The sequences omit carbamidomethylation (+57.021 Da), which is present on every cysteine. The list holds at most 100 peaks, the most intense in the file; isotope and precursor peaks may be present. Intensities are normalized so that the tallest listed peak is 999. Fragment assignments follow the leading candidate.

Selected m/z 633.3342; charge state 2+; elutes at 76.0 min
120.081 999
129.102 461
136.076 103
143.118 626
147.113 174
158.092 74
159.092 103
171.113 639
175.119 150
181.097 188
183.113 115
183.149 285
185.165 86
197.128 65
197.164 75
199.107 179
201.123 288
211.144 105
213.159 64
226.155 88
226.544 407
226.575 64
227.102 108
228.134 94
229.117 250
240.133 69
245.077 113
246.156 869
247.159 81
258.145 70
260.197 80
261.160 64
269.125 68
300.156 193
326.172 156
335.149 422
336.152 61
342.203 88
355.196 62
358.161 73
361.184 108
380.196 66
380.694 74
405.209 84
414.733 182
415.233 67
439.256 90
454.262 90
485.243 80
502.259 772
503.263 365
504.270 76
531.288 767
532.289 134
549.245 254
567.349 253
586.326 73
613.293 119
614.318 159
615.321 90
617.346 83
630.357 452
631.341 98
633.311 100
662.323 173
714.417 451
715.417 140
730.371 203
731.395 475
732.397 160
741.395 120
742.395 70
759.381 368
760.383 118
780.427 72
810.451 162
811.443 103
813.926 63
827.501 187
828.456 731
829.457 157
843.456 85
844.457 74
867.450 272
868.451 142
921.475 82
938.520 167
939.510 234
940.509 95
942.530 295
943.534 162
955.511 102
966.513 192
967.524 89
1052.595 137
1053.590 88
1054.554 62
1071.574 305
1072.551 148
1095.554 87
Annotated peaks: y1 +K = 147.113, y2 +L = 260.197, y5 +DEL = 617.346, y7 +SY = 867.450, y8 +V = 966.513, y9 +E = 1095.554, b2 +GL = 171.113, b3 +E = 300.156, y1-18 = 129.102, a2 = 143.118, imm. Y = 136.076, y7+i = 868.451, y8+i = 967.524
Putative peptide: GLEVSYDELLK [fairly confident, 90%]
Elemental formula: C57H92N12O20
Theoretical neutral mass: 1264.6551 Da
Error: -1.0 ppm
Share of listed intensity explained: 16%
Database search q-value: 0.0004
Taxon: Fervidobacterium pennivorans
Precursor neutral mass: 1264.654 Da
Order taken from the database: G1-L2, S5-Y6, D7-L9
Another precursor seems to contribute: KPEVLFLDEPTVGLDAR/3 at m/z 633.68, with y1 = 175.119, b2 = 226.155, y2 = 246.156, b3 = 355.196, y3 = 361.184, y5 = 531.288, b5 = 567.349, y6 = 630.357, b6 = 714.417, b7 = 827.501, y8 = 828.456, b8 = 942.530, b9 = 1071.574

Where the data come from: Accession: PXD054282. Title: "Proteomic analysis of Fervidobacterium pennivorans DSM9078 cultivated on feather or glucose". Taxonomy: Fervidobacterium pennivorans DSM 9078. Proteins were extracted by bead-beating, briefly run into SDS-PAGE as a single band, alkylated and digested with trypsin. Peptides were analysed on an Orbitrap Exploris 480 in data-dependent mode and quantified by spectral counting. The sample was digested using trypsin. Instrument = Orbitrap Exploris 480.